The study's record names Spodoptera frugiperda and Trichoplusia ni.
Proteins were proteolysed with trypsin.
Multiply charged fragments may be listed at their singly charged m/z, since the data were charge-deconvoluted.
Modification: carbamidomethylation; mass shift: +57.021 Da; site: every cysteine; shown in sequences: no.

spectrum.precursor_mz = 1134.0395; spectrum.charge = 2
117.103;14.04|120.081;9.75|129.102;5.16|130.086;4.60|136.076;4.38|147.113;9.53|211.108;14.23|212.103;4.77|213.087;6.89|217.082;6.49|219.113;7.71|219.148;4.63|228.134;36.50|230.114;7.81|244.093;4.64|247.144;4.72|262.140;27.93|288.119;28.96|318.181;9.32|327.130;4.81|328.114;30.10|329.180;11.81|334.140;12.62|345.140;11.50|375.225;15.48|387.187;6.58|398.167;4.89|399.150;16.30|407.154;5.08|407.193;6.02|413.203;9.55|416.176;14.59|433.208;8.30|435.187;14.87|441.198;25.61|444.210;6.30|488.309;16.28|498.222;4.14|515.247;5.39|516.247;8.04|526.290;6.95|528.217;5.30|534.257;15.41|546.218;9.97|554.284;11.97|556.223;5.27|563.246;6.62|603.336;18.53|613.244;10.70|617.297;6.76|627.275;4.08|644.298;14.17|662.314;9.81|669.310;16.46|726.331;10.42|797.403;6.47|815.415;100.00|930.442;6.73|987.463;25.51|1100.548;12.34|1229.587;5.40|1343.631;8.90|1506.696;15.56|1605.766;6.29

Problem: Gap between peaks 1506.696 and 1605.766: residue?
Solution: The step is 99.070; valine (V) has residue mass 99.068 and matches it.

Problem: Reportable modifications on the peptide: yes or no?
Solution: No, none to report.

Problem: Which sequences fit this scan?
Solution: VQTDAFVYNEIGDPDDLIDK [high, 99%]

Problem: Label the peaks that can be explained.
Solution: y1 at 147.113; y2 at 262.140; y3 at 375.225; y4 at 488.309; y5 at 603.336; y7 at 815.415; y8 at 930.442; y9 at 987.463; y10 at 1100.548; y11 at 1229.587; y12 at 1343.631; y13 at 1506.696; y14 at 1605.766; b2 at 228.134; b3 at 329.180; b4 at 444.210; b5 at 515.247; b6 at 662.314; y1-H2O at 129.102; y1-NH3 at 130.086; y7-H2O at 797.403; b2-NH3 at 211.108; b5-NH3 at 498.222; b6-H2O at 644.298; int(QT-H2O) at 212.103; int(DP) at 213.087; int(TD) at 217.082; int(AF) at 219.113; int(FV-CO) at 219.148; int(QT) at 230.114; int(NE) at 244.093; int(FV) at 247.144; int(TDA) at 288.119; int(AFV) at 318.181; int(QTD-H2O) at 327.130; int(DPD) at 328.114; int(DAF) at 334.140; int(QTD) at 345.140; int(YNE) at 407.154; int(QTDA) at 416.176; int(DAFV) at 433.208; int(TDAF) at 435.187; int(PDDL) at 441.198; int(PDDLI) at 554.284; int(PDDLID) at 669.310; imm(F) at 120.081; imm(Y) at 136.076

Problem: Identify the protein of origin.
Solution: Translation initiation factor eIF2B subunit delta (LOC118271877, A0A9R0DXH4, Spodoptera frugiperda), residues 600 to 619; the same sequence is also encoded elsewhere (other genes: 2).

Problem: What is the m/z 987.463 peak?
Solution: Assignment for m/z 987.463: y9, i.e. the last 9 residues (GDPDDLIDK), charge 1+.

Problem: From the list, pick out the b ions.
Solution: b2, b3, b4, b5 and b6.